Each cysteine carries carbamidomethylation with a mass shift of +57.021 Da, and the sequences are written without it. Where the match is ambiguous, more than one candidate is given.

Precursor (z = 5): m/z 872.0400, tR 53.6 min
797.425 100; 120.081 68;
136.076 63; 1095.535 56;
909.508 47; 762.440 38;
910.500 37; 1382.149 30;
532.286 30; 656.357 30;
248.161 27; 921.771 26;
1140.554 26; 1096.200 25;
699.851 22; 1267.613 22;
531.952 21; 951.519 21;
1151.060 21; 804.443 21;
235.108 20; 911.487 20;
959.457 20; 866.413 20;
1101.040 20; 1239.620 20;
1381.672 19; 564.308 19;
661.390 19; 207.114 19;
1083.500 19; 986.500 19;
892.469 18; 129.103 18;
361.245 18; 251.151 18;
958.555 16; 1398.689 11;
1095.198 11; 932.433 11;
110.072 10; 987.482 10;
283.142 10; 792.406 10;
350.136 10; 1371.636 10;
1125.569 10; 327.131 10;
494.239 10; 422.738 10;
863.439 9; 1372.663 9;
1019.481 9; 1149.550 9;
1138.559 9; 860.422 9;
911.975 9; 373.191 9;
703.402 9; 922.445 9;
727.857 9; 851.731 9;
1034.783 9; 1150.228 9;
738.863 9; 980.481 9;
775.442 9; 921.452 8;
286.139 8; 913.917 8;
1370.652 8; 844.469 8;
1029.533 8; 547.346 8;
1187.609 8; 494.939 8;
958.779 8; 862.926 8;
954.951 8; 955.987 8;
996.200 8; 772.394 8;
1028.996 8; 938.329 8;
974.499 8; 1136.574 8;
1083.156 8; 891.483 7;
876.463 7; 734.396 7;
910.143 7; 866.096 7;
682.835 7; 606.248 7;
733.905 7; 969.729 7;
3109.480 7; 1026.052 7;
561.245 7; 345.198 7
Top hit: HLQDIKVKFSDPGQPMSFVLEFHFEPNDYFTNSVLTK with an M+1 precursor, probable
Modified residues: none
Molecular formula: C202H296N48O58S
Monoisotopic mass: 4354.1409 Da
Bonds covered: 16 of 36
Protein's organism: Homo sapiens
Observed mass: 4355.164 Da (M+1 peak)
What each peak is: y2 = 248.161, y3 = 361.245, y5 = 547.346, y6 = 661.390, y7 = 762.440, y8 = 909.508, y10 = 1187.609, y12 = 1398.689, y12^2 = 699.851, y18^2 = 1101.040, y21^2 = 1267.613, y23^2 = 1381.672, y23^3 = 921.452, b2 = 251.151, b4 = 494.239, b11^2 = 656.357, b14^2 = 797.425, b14^3 = 531.952, b15^3 = 564.308, b16^2 = 911.487, b25^3 = 986.500, b28^3 = 1095.198, b29^3 = 1149.550, y1-H2O = 129.103, y8-H2O = 891.483, y8-NH3 = 892.469, y23-H2O^2 = 1372.663, int FS-CO = 207.114, int FS = 235.108, int PGQ = 283.142, int PND = 327.131, int FSD = 350.136, int EFHF = 561.245, H immonium = 110.072, F immonium = 120.081, Y immonium = 136.076, b14^3 M+1 = 532.286, b28^3 M+1 = 1095.535

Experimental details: Sample from Homo sapiens. Enzyme: trypsin. Acquired with HCD fragmentation.